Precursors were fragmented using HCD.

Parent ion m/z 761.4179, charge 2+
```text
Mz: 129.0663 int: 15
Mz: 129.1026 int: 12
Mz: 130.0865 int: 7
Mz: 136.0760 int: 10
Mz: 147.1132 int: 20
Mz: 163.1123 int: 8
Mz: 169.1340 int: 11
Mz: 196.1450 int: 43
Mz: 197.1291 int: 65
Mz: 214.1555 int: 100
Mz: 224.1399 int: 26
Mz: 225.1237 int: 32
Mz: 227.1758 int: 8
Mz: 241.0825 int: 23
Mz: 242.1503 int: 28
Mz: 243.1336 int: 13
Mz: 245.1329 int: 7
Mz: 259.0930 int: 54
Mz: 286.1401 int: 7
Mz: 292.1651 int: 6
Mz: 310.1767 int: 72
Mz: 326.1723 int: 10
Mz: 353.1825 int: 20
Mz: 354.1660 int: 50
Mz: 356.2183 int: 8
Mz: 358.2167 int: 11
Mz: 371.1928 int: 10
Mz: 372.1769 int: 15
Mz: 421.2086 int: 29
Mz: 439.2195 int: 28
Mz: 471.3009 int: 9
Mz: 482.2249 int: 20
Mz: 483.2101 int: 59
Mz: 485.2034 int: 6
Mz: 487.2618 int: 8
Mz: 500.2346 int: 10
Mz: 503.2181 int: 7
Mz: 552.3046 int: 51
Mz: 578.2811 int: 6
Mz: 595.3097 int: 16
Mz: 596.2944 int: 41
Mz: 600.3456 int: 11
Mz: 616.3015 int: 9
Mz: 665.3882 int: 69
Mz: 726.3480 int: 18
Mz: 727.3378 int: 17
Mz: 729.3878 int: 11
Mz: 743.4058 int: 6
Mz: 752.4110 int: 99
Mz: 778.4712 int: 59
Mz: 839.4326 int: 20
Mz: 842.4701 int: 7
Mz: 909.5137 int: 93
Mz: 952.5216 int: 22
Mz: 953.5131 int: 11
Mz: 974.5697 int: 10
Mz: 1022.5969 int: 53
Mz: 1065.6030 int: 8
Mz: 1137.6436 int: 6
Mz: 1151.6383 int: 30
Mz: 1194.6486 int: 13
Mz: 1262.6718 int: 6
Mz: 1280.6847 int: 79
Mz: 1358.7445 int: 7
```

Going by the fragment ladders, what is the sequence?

The precursor m/z of 761.4179 at charge 2+ translates to a neutral mass of 1520.821 Da.

y ions read from the C-terminal end; the starting point is water plus a proton (19.018):
y1 147.1132: +128.0954 = K
y2 310.1767: +163.0635 = Y
y3 439.2195: +129.0428 = E
y4 552.3046: +113.0851 = L/I
y5 665.3882: +113.0836 = L/I
y6 778.4712: +113.0830 = L/I
y7 909.5137: +131.0425 = M
y8 1022.5969: +113.0832 = L/I
y9 1151.6383: +129.0414 = E
y10 1280.6847: +129.0464 = E
Intact peptide (MH+) less the final y ion: 241.14 = a gap consistent with L/I + Q

The b-ion series, read from the N-terminus, with a start of 1.007 (one proton):
b2 242.1503: +241.1430 = a gap consistent with L/I + Q
b3 371.1928: +129.0425 = E
b4 500.2346: +129.0418 = E

Putting the steps together: (241.1430 Da)EELMLLLEYK. This is not a full sequence. L is written for L/I.

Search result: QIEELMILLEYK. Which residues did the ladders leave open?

241.1430: QI, 241.143 by calculation
Peptide mass: 1520.816 Da (calculated).

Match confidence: very strong
Peak annotations: 147.1132 y(1)+ | 310.1767 y(2)+ | 439.2195 y(3)+ | 552.3046 y(4)+ | 665.3882 y(5)+ | 778.4712 y(6)+ | 909.5137 y(7)+ | 1022.5969 y(8)+ | 1151.6383 y(9)+ | 1280.6847 y(10)+ | 242.1503 b(2)+ | 371.1928 b(3)+ | 500.2346 b(4)+ | 129.1026 y(1)-H2O+ | 130.0865 y(1)-NH3+ | 292.1651 y(2)-H2O+ | 421.2086 y(3)-H2O+ | 1262.6718 y(10)-H2O+ | 224.1399 b(2)-H2O+ | 225.1237 b(2)-NH3+ | 353.1825 b(3)-H2O+ | 354.1660 b(3)-NH3+ | 482.2249 b(4)-H2O+ | 483.2101 b(4)-NH3+ | 595.3097 b(5)-H2O+ | 596.2944 b(5)-NH3+ | 726.3480 b(6)-H2O+ | 727.3378 b(6)-NH3+ | 839.4326 b(7)-H2O+ | 952.5216 b(8)-H2O+ | 1065.6030 b(9)-H2O+ | 1194.6486 b(10)-H2O+ | 214.1555 a(2)+ | 752.4110 precursor-H2O++ | 227.1758 int. IL | 241.0825 int. EE-H2O | 243.1336 int. IE | 245.1329 int. LM | 259.0930 int. EE | 356.2183 int. LLE | 358.2167 int. LMI | 372.1769 int. IEE | 471.3009 int. LMIL | 487.2618 int. ELMI | 503.2181 int. EELM | 136.0760 immonium Y